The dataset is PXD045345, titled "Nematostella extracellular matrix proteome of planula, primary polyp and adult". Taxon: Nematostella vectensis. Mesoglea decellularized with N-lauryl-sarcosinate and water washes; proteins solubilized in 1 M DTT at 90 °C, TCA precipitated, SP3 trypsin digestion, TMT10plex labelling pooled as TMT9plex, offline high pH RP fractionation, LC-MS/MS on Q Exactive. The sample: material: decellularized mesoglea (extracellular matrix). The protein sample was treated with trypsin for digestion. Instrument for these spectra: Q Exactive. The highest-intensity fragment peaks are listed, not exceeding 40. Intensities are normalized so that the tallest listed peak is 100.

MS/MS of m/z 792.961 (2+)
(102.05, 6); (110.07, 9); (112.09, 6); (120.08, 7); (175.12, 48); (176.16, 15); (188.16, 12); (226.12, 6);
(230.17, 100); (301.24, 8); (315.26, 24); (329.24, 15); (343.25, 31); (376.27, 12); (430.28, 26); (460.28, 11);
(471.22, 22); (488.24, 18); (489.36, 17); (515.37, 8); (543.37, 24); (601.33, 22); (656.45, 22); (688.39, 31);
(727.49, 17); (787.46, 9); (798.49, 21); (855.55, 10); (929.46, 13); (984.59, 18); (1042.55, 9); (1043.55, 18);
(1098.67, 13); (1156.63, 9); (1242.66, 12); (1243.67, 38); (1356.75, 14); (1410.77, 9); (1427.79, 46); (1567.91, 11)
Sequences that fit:
1. [TMT6plex]-LSLIAQELPSER | 99%
PTMs: a TMT 6/10/11-plex tag on the N-terminus | Molecular formula: C67[13C]4H122N17[15N]O22 | Calculated mass: 1583.9086 Da | Backbone bonds with an ion: 9 of 11 | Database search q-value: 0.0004 | Source protein: Exocyst complex component 5 (NEMVEDRAFT_v1g246570, A7SPG2) | Residues: 166-177
Peak assignments:
tag ion 230.17
y1 175.12
b1 343.25
b2 430.28
a1 315.26
b3 543.37
y5 601.33
y4-NH3 471.22
b4 656.45
y4 488.24
b7 984.59
b5 727.49
y8 929.46
y11 1242.66
b6 855.55
y9 1042.55
a3 515.37
imm. R-NH3 112.09
imm. E 102.05